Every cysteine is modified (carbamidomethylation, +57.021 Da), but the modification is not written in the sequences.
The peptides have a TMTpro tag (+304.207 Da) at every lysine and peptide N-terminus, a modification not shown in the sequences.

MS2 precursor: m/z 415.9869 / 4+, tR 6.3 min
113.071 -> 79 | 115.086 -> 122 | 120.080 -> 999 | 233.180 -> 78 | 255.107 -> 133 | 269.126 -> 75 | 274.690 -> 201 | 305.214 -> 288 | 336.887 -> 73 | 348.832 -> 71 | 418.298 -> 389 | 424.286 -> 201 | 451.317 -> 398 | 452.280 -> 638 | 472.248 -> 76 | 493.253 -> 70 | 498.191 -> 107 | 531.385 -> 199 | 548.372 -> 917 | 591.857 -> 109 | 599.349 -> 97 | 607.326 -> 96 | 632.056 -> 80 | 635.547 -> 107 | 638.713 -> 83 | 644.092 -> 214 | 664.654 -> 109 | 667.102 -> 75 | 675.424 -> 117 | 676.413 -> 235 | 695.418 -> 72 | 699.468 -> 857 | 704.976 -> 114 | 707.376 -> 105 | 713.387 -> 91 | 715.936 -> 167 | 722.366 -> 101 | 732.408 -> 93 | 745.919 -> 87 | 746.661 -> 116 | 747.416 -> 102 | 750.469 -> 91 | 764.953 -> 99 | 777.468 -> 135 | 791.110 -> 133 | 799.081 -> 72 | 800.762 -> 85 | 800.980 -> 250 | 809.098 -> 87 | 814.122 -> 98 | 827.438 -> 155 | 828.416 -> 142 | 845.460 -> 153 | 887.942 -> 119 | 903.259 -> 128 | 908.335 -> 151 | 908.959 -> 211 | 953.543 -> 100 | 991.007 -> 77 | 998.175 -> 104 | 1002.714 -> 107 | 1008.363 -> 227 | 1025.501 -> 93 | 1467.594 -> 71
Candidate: FFGGDR[+0.9840]GAPK
Posterior probability: 0.90
Molecular formula: C64[13C]14H119N15[15N]4O20 | Calculated mass: 1659.9230 Da | Precursor error: -2.7 ppm | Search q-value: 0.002 | Measured neutral mass: 1659.918 Da | Residues whose order the peaks leave open: G7-A8
Peak identities: Imm-F (120.080), y2^2 (274.690), whole tag (305.214), a1 (424.286), y1 (451.317), b1 (452.280), b6^2 (493.253), y2 (548.372), b2 (599.349), b4 (713.387), b5 (828.416), b7-NH3 (1025.501)

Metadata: The sample comes from Homo sapiens. The sample: run type: fraction series; material: spinal cord tissue; extract: high-pH reversed-phase peptide fraction; fraction: 23. Protease for the digest: trypsin. MS2 spectra: HCD, acquired on Orbitrap Astral.